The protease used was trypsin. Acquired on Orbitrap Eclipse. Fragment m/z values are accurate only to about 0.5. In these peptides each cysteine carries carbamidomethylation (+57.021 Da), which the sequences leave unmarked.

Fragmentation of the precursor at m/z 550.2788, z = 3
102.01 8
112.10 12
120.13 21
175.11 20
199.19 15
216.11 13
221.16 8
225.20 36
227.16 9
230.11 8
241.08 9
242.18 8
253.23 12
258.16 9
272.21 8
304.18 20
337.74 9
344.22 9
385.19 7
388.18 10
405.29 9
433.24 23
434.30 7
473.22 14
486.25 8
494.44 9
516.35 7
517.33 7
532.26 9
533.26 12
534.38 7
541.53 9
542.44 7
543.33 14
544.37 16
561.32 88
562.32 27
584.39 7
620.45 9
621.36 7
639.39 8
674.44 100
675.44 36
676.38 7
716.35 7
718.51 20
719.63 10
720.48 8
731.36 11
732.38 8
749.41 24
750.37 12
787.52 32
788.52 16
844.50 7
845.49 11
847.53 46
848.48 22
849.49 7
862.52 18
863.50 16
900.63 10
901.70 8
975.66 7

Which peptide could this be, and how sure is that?
SQQEFELLLQEER 0.99

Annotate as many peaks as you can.
- 674.44: y5+
- 561.32: y4+
- 675.44: y5+ iso1
- 787.52: y6+
- 562.32: y4+ iso1
- 749.41: b6+
- 433.24: y3+
- 120.13: F immonium
- 175.11: y1+
- 304.18: y2+
- 862.52: b7+
- 788.52: y6+ iso1
- 199.19: b2-NH3+
- 473.22: b4+
- 543.33: y4-H2O+
- 216.11: b2+
- 750.37: b6+ iso1
- 731.36: b6-H2O+
- 900.63: y7+
- 337.74: y5++
- 344.22: b3+
- 620.45: b5+
- 844.50: b7-H2O+
- 434.30: y3+ iso1
- 975.66: b8+

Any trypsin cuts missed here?
Count: 0.

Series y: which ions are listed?
y1, y2, y3, y4, y5, y6 and y7.